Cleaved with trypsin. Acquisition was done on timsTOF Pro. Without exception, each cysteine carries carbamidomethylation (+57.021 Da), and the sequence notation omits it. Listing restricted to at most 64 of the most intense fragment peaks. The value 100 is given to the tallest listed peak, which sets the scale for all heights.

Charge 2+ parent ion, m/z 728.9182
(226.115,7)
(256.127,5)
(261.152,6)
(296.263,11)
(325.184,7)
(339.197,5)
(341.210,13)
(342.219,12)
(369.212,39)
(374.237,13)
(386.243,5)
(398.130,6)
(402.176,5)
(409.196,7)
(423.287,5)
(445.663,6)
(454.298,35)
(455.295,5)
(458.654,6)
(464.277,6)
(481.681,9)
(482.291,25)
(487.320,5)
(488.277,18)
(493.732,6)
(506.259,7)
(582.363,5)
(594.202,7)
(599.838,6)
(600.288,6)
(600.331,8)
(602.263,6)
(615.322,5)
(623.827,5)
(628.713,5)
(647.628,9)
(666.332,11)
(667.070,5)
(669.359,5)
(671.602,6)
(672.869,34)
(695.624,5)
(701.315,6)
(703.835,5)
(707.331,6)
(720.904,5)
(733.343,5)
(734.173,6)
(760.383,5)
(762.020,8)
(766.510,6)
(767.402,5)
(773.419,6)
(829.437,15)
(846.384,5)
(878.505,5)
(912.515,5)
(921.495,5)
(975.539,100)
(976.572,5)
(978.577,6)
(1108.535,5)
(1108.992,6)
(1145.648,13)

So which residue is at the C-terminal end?
K (lysine).

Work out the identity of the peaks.
ion	m/z
y8	975.539
b4	369.212
a5	454.298
b5	482.291
y8(2+)	488.277
y3	374.237
y10	1145.648
y5	666.332
y2	261.152
b5-18	464.277
int(PTG)	256.127
y7	878.505

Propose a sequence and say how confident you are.
LPTGIPIVYELNK - 99%